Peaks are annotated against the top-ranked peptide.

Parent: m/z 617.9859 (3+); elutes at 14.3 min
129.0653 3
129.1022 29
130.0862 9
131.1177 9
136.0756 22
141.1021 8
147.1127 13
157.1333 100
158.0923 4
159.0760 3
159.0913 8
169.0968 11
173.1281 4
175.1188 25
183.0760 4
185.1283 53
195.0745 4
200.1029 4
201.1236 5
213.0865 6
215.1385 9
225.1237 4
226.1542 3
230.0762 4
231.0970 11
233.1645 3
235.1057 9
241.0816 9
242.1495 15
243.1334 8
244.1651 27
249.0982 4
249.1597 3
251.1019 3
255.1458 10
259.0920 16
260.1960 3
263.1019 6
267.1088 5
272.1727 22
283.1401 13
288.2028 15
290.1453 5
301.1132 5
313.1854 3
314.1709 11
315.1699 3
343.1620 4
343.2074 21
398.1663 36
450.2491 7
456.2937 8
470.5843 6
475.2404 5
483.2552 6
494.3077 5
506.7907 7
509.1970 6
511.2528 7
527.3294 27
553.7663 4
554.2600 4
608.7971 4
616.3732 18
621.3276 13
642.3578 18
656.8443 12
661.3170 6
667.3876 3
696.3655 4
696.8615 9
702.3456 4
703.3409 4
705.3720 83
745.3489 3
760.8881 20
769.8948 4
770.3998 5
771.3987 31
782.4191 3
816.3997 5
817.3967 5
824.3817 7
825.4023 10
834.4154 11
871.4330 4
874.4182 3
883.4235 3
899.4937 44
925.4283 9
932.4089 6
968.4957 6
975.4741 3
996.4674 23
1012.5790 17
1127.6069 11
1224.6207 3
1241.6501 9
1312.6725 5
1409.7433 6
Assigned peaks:
175.1188: y(1)
272.1727: y(2)
343.2074: y(3)
456.2937: y(4)
527.3294: y(5)
642.3578: y(6)
771.3987: y(7)
899.4937: y(8)
450.2491: y(8)++
1012.5790: y(9)
506.7907: y(9)++
1127.6069: y(10)
1241.6501: y(11)
621.3276: y(11)++
1312.6725: y(12)
656.8443: y(12)++
1409.7433: y(13)
705.3720: y(13)++
769.8948: y(14)++
834.4154: y(15)++
185.1283: b(2)
314.1709: b(3)
158.0923: y(1)-NH3
255.1458: y(2)-NH3
1224.6207: y(11)-NH3
696.3655: y(13)-H2O++
696.8615: y(13)-NH3++
760.8881: y(14)-H2O++
825.4023: y(15)-H2O++
157.1333: a(2)
141.1021: internal PA-CO
169.0968: internal PA
215.1385: internal LE-CO
225.1237: internal LE-H2O
230.0762: internal ND
231.0970: internal EE-CO
241.0816: internal EE-H2O
243.1334: internal LE
259.0920: internal EE
283.1401: internal PAN
301.1132: internal AND
343.1620: internal NDI
398.1663: internal PAND
511.2528: internal PANDI
770.3998: y(14)++ isotope
Proposed sequence: ALEEPANDIKEDAIAPR
Confidence in the match: very high, 99%
Monoisotopic mass: 1850.9374 Da
Mass error: -0.8 ppm
Protein: Endothelial cell-selective adhesion molecule (ESAM, Q96AP7)
Position in protein: 277-293
Neutral mass: 1850.936 Da
Order not fixed by the main ion series: A1-L2

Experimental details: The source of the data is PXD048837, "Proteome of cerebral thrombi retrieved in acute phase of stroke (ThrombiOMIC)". Organism: Homo sapiens. Recorded for this sample: material: cerebral thrombus; clinical group: acute ischemic stroke with large vessel occlusion; treatment: mechanical thrombectomy; extract: gel portion 130-40 kDa, in-gel tryptic digest. Cleaved with trypsin. The spectra come from Q Exactive, and fragmentation was by HCD.